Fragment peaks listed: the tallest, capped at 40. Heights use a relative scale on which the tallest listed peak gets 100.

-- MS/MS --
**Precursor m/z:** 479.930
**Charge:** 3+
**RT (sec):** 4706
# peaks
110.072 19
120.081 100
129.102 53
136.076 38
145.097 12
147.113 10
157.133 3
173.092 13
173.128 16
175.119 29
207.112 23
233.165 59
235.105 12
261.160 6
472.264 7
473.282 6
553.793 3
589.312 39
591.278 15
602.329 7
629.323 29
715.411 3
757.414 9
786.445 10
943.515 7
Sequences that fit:
#1 FIAYSVKPEQQK (0.99)
Modified residues: none | Calculated monoisotopic mass: 1436.7664 Da | Share of listed intensity explained: 75% | Backbone bonds with an ion: 6 of 11 | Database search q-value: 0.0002 | Source protein: Polyamine ABC transporter, periplasmic polyamine-binding protein (PP_0412, Q88QS6) | Organism: Pseudomonas putida
Fragment annotation: 147.11 y_1; 629.32 y_5; 757.41 y_6; 943.52 y_8; 472.26 y_8 2+; 553.79 y_9 2+; 589.31 y_10 2+; 261.16 b_2; 129.10 y_1-H2O; 233.17 a_2; 207.11 int AY-CO; 235.11 int AY; 120.08 imm(F); 136.08 imm(Y)

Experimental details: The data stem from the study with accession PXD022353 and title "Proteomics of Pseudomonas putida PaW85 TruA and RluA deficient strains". Source species: Pseudomonas putida KT2440. Sample details: strain: PaW85 (KT2440 isogenic); material: whole cells; genotype: truA deletion; medium: M9 glucose + casamino acids; time: mid-log phase. Proteolytic enzyme: trypsin. Data were collected on LTQ Orbitrap XL.